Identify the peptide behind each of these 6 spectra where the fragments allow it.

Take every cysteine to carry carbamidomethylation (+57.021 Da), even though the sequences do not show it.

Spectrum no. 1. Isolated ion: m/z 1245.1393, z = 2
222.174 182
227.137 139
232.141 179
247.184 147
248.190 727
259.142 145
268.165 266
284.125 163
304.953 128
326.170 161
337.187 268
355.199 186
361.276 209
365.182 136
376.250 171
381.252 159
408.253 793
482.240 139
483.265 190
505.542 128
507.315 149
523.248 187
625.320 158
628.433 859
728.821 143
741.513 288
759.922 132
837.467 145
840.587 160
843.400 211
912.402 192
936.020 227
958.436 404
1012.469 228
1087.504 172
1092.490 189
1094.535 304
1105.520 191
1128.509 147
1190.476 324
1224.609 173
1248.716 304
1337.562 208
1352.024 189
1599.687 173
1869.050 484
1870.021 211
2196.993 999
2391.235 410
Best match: EGPVAS(ph)PPFMDLEQAVLPAVIPK(+4)
Match probability: 0.90
Annotation:
y(2) 248.190
y(3) 361.276
y(6) 628.433
y(7) 741.513
y(8) 840.587
y(17) 1869.050
b(3) 284.125
b(4)-H2O 365.182
b(6)-H3PO4 523.248
internal-PVA 268.165
internal-AVLP 381.252

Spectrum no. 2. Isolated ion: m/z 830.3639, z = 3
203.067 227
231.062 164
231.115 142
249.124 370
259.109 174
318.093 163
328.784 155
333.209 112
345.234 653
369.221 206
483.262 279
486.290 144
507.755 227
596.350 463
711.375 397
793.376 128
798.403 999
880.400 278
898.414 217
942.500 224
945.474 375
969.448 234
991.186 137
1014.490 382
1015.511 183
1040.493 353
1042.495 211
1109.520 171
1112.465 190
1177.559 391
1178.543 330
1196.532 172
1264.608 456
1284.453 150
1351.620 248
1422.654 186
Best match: R(+6)LS(ph)PPSSSAASSYS(ph)FSDLNSTR(+6)
Match probability: 0.90
Annotation:
y(3) 369.221
y(4) 483.262
y(5) 596.350
y(6) 711.375
y(7) 798.403
y(8) 945.474
y(9) 1112.465
b(8) 898.414
b(9) 969.448
b(10) 1040.493
y(9)-H3PO4 1014.490
y(9)-H3PO4++ 507.755
y(10)-H3PO4 1177.559
y(11)-H3PO4 1264.608
y(12)-H3PO4 1351.620
y(13)-H3PO4 1422.654
b(3)-H3PO4 345.234
b(7)-H2O 793.376
b(8)-H2O 880.400
b(10)-H3PO4 942.500
b(11)-H2O 1109.520
b(12)-H2O 1196.532
internal-SD 203.067

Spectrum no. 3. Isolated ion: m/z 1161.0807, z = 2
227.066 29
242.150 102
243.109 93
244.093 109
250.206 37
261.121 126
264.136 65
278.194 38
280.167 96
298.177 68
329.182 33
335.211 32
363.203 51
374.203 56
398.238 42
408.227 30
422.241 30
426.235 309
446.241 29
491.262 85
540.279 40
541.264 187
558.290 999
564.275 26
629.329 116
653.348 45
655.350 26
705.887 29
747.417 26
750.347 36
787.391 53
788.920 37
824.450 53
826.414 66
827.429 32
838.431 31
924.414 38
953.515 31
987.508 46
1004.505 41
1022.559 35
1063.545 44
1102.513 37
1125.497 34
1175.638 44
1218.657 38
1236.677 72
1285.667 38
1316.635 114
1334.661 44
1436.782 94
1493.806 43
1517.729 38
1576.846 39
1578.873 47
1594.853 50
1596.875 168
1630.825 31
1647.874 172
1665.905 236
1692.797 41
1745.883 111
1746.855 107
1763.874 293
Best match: S(ph)PPVQPHTPVTISLGTAPSLQN
Match probability: 0.85
Other candidates: SPPVQPHT(ph)PVTISLGTAPSLQN [0.15]
The doubt is over which residue is modified.
Annotation for the first candidate:
y(2) 261.121
y(3) 374.203
y(5) 558.290
y(6) 629.329
y(8) 787.391
y(10) 987.508
b(8) 924.414
b(12) 1334.661
b(17) 1763.874
y(2)-H2O 243.109
y(2)-NH3 244.093
y(5)-H2O 540.279
y(5)-NH3 541.264
b(3)-H3PO4 264.136
b(4)-H3PO4 363.203
b(5)-H3PO4 491.262
b(8)-H3PO4 826.414
b(10)-H3PO4 1022.559
b(10)-H2O 1102.513
b(12)-H3PO4 1236.677
b(12)-H2O 1316.635
b(14)-H3PO4 1436.782
b(14)-NH3 1517.729
b(15)-H3PO4 1493.806
b(15)-H3PO4++ 747.417
b(16)-H3PO4 1594.853
b(17)-H3PO4 1665.905
b(17)-H2O 1745.883
b(17)-NH3 1746.855
internal-LQ 242.150
internal-TPV-H2O 280.167
internal-TPV 298.177
internal-SLQ 329.182
internal-PPVQ 422.241
internal-PSLQ 426.235

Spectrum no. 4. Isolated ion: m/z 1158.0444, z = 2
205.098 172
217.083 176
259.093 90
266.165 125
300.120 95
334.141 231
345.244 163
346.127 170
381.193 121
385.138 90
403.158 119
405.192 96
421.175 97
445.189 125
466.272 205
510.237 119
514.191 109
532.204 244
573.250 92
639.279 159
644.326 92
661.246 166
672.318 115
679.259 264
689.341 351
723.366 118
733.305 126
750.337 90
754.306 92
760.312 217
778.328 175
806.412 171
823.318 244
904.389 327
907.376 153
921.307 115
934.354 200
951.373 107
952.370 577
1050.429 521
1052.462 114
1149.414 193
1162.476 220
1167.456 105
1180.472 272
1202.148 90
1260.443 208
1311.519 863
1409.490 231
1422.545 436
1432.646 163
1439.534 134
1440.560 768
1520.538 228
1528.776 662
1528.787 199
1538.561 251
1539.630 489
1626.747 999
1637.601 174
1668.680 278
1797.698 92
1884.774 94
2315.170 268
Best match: FWAANVPPSEALQPSSS(ph)PSTR(+6)
Match probability: 0.50
Other candidates: FWAANVPPSEALQPS(ph)SSPSTR(+6) [0.10]; FWAANVPPSEALQPSS(ph)SPSTR(+6) [0.10]; something else [0.30]
The doubt is over which residue is modified.
Annotation for the first candidate:
y(4) 466.272
y(8) 904.389
y(13) 1432.646
y(15) 1626.747
b(3) 405.192
b(6) 689.341
y(8)-H3PO4 806.412
y(15)-H3PO4 1528.776
b(5)-NH3 573.250
b(6)-NH3 672.318

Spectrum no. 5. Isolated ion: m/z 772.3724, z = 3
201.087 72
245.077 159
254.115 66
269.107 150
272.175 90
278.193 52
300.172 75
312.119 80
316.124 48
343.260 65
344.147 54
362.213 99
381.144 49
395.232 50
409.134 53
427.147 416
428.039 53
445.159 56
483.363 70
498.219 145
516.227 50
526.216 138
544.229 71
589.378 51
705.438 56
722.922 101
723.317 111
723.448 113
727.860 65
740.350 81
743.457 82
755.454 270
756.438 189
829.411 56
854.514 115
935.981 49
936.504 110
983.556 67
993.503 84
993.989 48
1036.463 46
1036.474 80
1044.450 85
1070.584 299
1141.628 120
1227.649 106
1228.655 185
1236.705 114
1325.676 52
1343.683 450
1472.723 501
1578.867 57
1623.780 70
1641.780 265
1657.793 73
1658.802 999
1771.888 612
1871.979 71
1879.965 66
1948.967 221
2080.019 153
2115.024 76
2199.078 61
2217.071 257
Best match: EAEDVIWEDSASENQEGLR(+6)K(+4)
Match probability: 0.99
Annotation:
y(4) 483.363
y(7) 854.514
y(8) 983.556
y(9) 1070.584
y(10) 1141.628
y(11) 1228.655
y(12) 1343.683
y(13) 1472.723
y(14) 1658.802
y(15) 1771.888
y(16)++ 935.981
y(17)++ 993.503
y(18) 2115.024
b(2) 201.087
b(4) 445.159
b(5) 544.229
y(6)-NH3 723.448
y(12)-H2O 1325.676
y(13)-H2O++ 727.860
y(14)-NH3 1641.780
b(3)-H2O 312.119
b(4)-H2O 427.147
b(5)-H2O 526.216
a(5) 516.227
internal-ED 245.077
internal-IW-CO 272.175
internal-IW 300.172
internal-EDV 344.147

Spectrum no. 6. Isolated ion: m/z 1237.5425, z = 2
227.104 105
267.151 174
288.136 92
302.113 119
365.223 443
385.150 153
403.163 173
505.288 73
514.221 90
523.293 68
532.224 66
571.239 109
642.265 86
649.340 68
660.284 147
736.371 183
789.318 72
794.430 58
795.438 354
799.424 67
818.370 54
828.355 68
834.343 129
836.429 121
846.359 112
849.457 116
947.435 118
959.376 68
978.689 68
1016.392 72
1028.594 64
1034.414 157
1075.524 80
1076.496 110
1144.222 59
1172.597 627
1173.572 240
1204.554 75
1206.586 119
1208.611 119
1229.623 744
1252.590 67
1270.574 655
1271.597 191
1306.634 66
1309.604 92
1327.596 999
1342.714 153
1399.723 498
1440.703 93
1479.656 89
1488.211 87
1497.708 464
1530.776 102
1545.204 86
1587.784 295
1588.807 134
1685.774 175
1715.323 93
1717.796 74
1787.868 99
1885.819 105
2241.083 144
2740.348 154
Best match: DWTWAEGMGLGPPELSGSAS(ph)PSR(+6)
Match probability: 0.85
Other candidates: DWTWAEGMGLGPPELSGS(ph)ASPSR(+6) [0.10]
The doubt is over which residue is modified.
Annotation for the first candidate:
y(3) 365.223
y(4) 532.224
y(8) 834.343
y(9) 947.435
y(12) 1270.574
y(13) 1327.596
y(14) 1440.703
y(15) 1497.708
y(17) 1685.774
y(19) 1885.819
b(2) 302.113
b(3) 403.163
b(5) 660.284
b(6) 789.318
b(9) 1034.414
y(4)-H2O 514.221
y(5)-H3PO4 505.288
y(7)-H3PO4 649.340
y(8)-H3PO4 736.371
y(9)-H3PO4 849.457
y(12)-H3PO4 1172.597
y(12)-H2O 1252.590
y(13)-H3PO4 1229.623
y(13)-H2O 1309.604
y(14)-H3PO4 1342.714
y(15)-H3PO4 1399.723
y(16)-H3PO4 1530.776
y(17)-H3PO4 1587.784
y(19)-H3PO4 1787.868
b(3)-H2O 385.150
b(4)-H2O 571.239
b(5)-H2O 642.265
b(8)-H2O 959.376
b(9)-H2O 1016.392
internal-PE 227.104
internal-WT 288.136

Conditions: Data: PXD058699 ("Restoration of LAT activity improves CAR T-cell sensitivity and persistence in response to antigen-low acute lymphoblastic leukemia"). The origin of the sample is Homo sapiens. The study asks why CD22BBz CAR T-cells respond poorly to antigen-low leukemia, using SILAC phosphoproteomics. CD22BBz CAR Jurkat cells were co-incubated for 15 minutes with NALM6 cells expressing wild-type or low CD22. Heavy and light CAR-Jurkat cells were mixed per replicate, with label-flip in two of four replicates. Digestion enzyme: trypsin. Spectra from Q Exactive HF-X. Fragments with a clear isotope pattern were recalculated as singly charged ions.